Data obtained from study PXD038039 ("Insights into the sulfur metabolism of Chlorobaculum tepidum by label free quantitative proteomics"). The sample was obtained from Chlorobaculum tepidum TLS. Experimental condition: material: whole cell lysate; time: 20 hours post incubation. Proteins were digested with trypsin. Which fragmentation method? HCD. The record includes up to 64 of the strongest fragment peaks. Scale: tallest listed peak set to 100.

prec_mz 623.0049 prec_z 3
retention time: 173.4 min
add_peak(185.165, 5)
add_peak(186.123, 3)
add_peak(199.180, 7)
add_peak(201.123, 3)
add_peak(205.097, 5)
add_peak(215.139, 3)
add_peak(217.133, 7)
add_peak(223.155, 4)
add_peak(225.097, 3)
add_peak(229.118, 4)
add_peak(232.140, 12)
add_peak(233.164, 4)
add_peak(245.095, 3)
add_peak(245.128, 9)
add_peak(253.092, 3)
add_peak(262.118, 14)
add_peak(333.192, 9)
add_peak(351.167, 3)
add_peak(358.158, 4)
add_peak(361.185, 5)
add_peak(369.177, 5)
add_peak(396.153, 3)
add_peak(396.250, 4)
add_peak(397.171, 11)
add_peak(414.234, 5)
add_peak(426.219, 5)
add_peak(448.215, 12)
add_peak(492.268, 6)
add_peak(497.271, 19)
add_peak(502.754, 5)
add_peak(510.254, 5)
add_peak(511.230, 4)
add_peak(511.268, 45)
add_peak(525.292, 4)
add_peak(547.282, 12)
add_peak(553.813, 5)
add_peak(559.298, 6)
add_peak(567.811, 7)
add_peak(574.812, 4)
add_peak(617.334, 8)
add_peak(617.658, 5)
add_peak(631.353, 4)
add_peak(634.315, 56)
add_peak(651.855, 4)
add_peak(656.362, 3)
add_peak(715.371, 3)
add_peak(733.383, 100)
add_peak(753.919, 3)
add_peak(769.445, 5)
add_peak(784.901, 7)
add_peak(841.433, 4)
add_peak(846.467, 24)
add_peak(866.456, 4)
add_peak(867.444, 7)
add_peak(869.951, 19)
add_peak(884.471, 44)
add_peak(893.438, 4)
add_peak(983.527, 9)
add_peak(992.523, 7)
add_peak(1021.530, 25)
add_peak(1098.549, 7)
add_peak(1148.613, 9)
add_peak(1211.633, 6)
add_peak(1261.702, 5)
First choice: KGLDELLDHIVSVSEGR (confidence 0.99)
Formula: C80H135N23O28
Calculated mass: 1865.9847 Da
Taxon: Chlorobaculum tepidum
Order not fixed by the main ion series: E5-L6, G16-R17
Peaks accounted for: 232.140: y2; 361.185: y3; 448.215: y4; 547.282: y5; 634.315: y6; 733.383: y7; 846.467: y8; 983.527: y9; 492.268: y9^2; 1098.549: y10; 1211.633: y11; 784.901: y14^2; 841.433: y15^2; 869.951: y16^2; 186.123: b2; 414.234: b4; 656.362: b6; 769.445: b7; 884.471: b8; 1021.530: b9; 511.268: b9^2; 567.811: b10^2; 715.371: y7-H2O; 866.456: b8-H2O; 867.444: b8-NH3; 502.754: b9-NH3^2; 559.298: b10-NH3^2; 651.855: b12-H2O^2; 201.123: internal LD-CO; 225.097: internal DH-CO; 229.118: internal LD; 253.092: internal DH; 358.158: internal LDE